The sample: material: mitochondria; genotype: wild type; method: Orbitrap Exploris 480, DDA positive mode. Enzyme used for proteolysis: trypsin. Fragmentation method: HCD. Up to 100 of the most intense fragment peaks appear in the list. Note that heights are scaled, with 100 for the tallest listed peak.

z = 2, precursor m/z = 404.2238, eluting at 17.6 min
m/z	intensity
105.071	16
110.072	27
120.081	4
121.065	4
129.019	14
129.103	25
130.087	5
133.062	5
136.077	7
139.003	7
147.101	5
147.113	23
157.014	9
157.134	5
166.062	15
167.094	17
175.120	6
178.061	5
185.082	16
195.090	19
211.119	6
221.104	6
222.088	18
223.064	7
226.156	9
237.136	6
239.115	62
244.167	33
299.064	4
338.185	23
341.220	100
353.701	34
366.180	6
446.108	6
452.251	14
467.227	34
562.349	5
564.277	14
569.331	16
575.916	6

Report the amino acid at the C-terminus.
K, that is, lysine.

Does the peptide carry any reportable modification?
Nope.

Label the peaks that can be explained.
| m/z | ion |
|---|---|
| 147.113 | y1 |
| 244.167 | y2 |
| 341.220 | y3 |
| 569.331 | y5 |
| 353.701 | y6++ |
| 239.115 | b2 |
| 338.185 | b3 |
| 467.227 | b4 |
| 564.277 | b5 |
| 129.103 | y1-H2O |
| 130.087 | y1-NH3 |
| 226.156 | y2-H2O |
| 452.251 | y4-H2O |
| 221.104 | b2-H2O |
| 211.119 | a2 |
| 237.136 | internal HV |
| 366.180 | internal HVE |
| 110.072 | immonium H |

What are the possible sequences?
THVEPPK - 0.99